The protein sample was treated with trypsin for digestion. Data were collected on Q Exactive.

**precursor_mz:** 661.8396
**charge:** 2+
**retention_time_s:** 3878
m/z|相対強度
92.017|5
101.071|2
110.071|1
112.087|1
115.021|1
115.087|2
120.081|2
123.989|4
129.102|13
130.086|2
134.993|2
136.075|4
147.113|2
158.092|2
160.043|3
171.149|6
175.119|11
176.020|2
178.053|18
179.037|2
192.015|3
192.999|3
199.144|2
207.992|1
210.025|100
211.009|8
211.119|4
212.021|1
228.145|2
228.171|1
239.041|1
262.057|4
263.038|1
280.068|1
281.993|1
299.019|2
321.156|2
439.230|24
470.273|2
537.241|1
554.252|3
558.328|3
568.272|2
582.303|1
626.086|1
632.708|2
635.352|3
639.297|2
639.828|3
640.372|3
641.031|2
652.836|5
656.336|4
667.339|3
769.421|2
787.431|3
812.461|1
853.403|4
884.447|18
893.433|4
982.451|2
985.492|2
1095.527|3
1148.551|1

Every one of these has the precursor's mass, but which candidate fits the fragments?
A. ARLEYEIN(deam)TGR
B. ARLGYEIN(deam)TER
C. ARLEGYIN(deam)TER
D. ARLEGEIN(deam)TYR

It's D: ARLEGEIN(deam)TYR.

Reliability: firm, 99%
Explained peaks: 175.12 -> y(1); 439.23 -> y(3); 554.25 -> y(4); 667.34 -> y(5); 853.40 -> y(7); 982.45 -> y(8); 1095.53 -> y(9); 228.15 -> b(2); 470.27 -> b(4); 656.34 -> b(6); 769.42 -> b(7); 884.45 -> b(8); 985.49 -> b(9); 1148.55 -> b(10); 158.09 -> y(1)-NH3; 321.16 -> y(2)-NH3; 211.12 -> b(2)-NH3; 652.84 -> precursor-H2O 2+; 112.09 -> R-NH3 immonium; 136.08 -> Y immonium